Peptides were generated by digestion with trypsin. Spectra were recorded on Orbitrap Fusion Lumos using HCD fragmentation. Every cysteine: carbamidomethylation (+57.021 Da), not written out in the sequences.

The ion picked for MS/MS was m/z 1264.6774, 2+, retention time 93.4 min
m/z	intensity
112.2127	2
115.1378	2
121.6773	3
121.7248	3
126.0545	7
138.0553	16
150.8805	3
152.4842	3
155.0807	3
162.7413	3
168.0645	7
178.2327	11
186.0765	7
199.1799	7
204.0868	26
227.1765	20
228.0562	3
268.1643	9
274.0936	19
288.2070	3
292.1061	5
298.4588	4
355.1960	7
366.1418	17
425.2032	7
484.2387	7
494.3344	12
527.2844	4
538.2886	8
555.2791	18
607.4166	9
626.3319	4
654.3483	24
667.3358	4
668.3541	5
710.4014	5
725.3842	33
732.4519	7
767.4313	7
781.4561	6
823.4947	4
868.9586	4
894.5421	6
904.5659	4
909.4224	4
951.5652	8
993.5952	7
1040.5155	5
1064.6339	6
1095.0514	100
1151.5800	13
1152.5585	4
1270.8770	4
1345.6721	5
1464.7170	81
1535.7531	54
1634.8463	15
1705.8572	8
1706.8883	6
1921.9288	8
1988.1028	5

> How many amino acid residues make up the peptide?
Residues: 23.

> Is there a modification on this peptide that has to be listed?
No, none.

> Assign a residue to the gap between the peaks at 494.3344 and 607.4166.
The interval measures 113.0822 and matches leucine or isoleucine (L/I), residue mass 113.0841.

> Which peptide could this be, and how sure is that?
ILIPGISEAVAPVTEEELELYDK
Estimated probability: 99%

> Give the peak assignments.
int(PG) 155.08; a2 199.18; b2 227.18; int(IPG) 268.16; int(PGIS) 355.20; y3 425.20; int(PGISE) 484.24; b5 494.33; y4 538.29; int(PGISEA) 555.28; b6 607.42; y5 667.34; b8 823.49; b9 894.54; b10 993.60; b11 1064.63; y20 2+ 1095.05; y21 2+ 1151.58; y12 1464.72; y13 1535.75; y15 1705.86; y17 1921.93